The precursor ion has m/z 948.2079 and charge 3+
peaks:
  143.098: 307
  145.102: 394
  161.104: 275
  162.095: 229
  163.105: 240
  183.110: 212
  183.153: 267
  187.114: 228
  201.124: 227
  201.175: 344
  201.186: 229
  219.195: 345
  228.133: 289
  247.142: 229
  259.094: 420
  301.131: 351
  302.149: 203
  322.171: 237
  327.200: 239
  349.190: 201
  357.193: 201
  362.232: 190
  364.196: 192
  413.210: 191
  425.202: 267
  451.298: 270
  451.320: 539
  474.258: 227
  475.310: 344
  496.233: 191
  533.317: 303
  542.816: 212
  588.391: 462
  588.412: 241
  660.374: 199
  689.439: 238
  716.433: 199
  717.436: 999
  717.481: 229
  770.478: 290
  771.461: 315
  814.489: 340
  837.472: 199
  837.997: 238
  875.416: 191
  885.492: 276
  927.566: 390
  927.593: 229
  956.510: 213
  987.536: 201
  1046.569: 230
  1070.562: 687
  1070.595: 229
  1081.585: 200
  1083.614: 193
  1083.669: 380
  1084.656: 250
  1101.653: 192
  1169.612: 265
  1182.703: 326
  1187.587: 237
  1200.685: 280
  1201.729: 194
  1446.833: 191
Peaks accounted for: 451.320 is y(1) +K(+304.21), 770.478 is y(4) +FTA, 885.492 is y(5) +D, 956.510 is y(6) +A, 1070.562 is y(7) +N, 362.232 is b(1) +(+304.21)-G, 475.310 is b(2) +L, 588.412 is b(3) +I, 717.436 is b(4) +E, 814.489 is b(5) +P, 927.593 is b(6) +I, 1101.653 is b(8) +SS, 1200.685 is b(9) +V, 1446.833 is b(11) +FV, 1083.614 is b(8)-H2O, 1182.703 is b(9)-H2O, 327.200 is int(VNL)
Peptide candidates:
1. (+304.21)-GLIEPISSVFVNLVNADFTAK(+304.21) - very high
PTMs: an iTRAQ 8-plex tag on the N-terminus and an iTRAQ 8-plex tag on K21
Molecular formula: C117[13C]14H212N30[15N]2O37
Precursor error: -2.9 ppm
Intensity explained: 32%
Bonds covered: 14 of 20
Neutral mass: 2841.602 Da

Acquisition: Sample source (organism): Arachis hypogaea. Experimental condition: run type: fraction series; material: shell; extract: high-pH reversed-phase peptide fraction; itraq channels: mixed treatment conditions. The digesting enzyme was trypsin. Note that the instrument was TripleTOF 5600.